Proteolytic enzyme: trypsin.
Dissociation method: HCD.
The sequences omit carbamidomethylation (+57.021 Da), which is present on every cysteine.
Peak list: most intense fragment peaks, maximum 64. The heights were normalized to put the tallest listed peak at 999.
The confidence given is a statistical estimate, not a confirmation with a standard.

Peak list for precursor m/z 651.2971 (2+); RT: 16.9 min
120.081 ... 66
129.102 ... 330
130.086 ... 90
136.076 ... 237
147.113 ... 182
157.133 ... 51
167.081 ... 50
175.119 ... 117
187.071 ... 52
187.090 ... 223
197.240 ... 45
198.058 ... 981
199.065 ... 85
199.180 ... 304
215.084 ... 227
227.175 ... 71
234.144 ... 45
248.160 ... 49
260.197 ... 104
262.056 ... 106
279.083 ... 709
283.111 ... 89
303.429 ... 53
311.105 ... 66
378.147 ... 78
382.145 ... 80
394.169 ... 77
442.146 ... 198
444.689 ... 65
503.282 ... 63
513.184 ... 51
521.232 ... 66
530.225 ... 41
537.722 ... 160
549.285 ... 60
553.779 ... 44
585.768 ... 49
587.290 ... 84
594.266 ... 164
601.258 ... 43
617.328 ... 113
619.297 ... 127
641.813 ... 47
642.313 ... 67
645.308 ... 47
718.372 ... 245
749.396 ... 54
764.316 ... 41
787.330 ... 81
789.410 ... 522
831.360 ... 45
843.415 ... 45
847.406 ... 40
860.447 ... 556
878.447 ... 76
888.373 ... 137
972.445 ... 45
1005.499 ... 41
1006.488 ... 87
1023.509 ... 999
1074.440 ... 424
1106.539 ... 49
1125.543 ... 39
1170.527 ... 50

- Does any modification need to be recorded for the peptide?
  Modified: yes (oxidation on M2).

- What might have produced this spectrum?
  MM[+15.9949]YAATNNELK
ID confidence: good, 90%
Also possible: M[+15.9949]MYAATNNELK (speculative, 5%)

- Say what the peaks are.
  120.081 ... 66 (?)
129.102 ... 330 (y1-H2O+)
130.086 ... 90 (y1-NH3+)
136.076 ... 237 (immonium Y)
147.113 ... 182 (y1+)
157.133 ... 51 (?)
167.081 ... 50 (?)
175.119 ... 117 (?)
187.071 ... 52 (?)
187.090 ... 223 (?)
197.240 ... 45 (?)
198.058 ... 981 (?)
199.065 ... 85 (?)
199.180 ... 304 (?)
215.084 ... 227 (b2-CH4SO+)
227.175 ... 71 (?)
234.144 ... 45 (?)
248.160 ... 49 (?)
260.197 ... 104 (y2+)
262.056 ... 106 (?)
279.083 ... 709 (b2+)
283.111 ... 89 (M[+15.9949]Y-CO internal)
303.429 ... 53 (?)
311.105 ... 66 (M[+15.9949]Y internal)
378.147 ... 78 (b3-CH4SO+)
382.145 ... 80 (M[+15.9949]YA internal)
394.169 ... 77 (?)
442.146 ... 198 (b3+)
444.689 ... 65 (?)
503.282 ... 63 (y4+)
513.184 ... 51 (b4+)
521.232 ... 66 (?)
530.225 ... 41 (?)
537.722 ... 160 (?)
549.285 ... 60 (?)
553.779 ... 44 (?)
585.768 ... 49 (?)
587.290 ... 84 (?)
594.266 ... 164 (?)
601.258 ... 43 (?)
617.328 ... 113 (y5+)
619.297 ... 127 (p-CH4SO++)
641.813 ... 47 (?)
642.313 ... 67 (?)
645.308 ... 47 (?)
718.372 ... 245 (y6+)
749.396 ... 54 (?)
764.316 ... 41 (?)
787.330 ... 81 (?)
789.410 ... 522 (y7+)
831.360 ... 45 (?)
843.415 ... 45 (y8-NH3+)
847.406 ... 40 (?)
860.447 ... 556 (y8+)
878.447 ... 76 (?)
888.373 ... 137 (?)
972.445 ... 45 (?)
1005.499 ... 41 (y9-H2O+)
1006.488 ... 87 (y9-NH3+)
1023.509 ... 999 (y9+)
1074.440 ... 424 (?)
1106.539 ... 49 (?)
1125.543 ... 39 (?)
1170.527 ... 50 (?)

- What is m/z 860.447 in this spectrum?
  That's y8+ at m/z 860.447, in other words the last 8 residues (AATNNELK), charge 1+.